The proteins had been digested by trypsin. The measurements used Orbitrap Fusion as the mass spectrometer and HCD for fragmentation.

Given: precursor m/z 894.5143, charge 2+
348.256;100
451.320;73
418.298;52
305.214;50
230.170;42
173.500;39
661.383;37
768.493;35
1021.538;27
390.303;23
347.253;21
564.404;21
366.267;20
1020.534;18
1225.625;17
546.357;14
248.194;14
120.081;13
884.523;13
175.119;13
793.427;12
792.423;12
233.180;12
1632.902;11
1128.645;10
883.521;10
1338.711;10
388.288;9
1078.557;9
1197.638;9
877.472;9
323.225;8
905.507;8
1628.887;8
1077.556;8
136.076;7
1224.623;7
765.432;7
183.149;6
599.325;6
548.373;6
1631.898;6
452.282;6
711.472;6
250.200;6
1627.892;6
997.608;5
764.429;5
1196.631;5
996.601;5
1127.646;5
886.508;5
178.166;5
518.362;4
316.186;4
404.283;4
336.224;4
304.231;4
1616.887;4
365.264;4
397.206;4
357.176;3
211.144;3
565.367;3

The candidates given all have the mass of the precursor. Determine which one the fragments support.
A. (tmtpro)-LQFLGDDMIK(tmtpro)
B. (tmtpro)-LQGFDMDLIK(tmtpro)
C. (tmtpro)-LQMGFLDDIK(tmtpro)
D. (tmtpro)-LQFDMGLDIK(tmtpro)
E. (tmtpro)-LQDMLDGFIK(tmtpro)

Answer: E, (tmtpro)-LQDMLDGFIK(tmtpro).

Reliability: firm, 99%
Assigned peaks:
451.320 y(1)
418.298 b(1)
305.214 tag ion
661.383 b(3)
768.493 y(4)
390.303 a(1)
564.404 y(2)
1020.534 b(6)
546.357 b(2)
120.081 imm(F)
793.427 b(4) M+1
792.423 b(4)
883.521 y(5)
1078.557 b(7) M+1
905.507 b(5)
1077.556 b(7)
1224.623 b(8)
711.472 y(3)
997.608 y(6) M+1
764.429 a(4)
1196.631 a(8)
996.601 y(6)
1127.646 y(7)
518.362 a(2)